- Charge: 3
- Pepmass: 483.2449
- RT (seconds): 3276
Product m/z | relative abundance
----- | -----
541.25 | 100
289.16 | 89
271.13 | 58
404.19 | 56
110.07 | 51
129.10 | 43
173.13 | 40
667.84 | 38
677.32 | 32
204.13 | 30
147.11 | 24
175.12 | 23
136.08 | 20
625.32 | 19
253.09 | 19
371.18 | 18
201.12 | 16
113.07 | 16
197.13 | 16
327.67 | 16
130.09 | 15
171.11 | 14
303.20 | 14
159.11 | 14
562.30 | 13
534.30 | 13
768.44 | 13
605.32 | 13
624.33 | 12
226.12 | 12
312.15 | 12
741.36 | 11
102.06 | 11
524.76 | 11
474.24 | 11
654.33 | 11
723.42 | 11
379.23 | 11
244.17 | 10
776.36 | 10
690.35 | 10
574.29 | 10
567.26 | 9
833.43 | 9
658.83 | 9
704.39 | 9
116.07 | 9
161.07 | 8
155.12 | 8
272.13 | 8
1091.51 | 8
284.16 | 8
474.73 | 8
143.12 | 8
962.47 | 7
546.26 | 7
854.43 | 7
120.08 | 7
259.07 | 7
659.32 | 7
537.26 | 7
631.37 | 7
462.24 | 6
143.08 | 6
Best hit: LGSVEEEVSKNEK - high, 90%
Modified residues: none | Bonds covered: 7 of 12 | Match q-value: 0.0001 | Stretches of unproven order: L1-G2, S3-V4, S9-E12
Assignments:
102.06,imm. E
129.10,y1-18
130.09,y1-17
143.12,a2
147.11,y1
171.11,b2
537.26,y9-18^2+
546.26,y9^2+
605.32,y5
658.83,y12-18^2+
659.32,y12-17^2+
704.39,y6
833.43,y7
962.47,y8
1091.51,y9

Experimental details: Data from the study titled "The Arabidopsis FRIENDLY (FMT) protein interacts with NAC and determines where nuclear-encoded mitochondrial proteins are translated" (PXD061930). The biological material was derived from Arabidopsis thaliana. Sample conditions: material: seedlings; time: 8 days growth, 6 h biotin labelling; medium: liquid medium; extract: streptavidin-purified biotinylated proteins, on-bead trypsin digest. Proteolytic enzyme: trypsin. Measurements were performed with Q Exactive Plus as the instrument.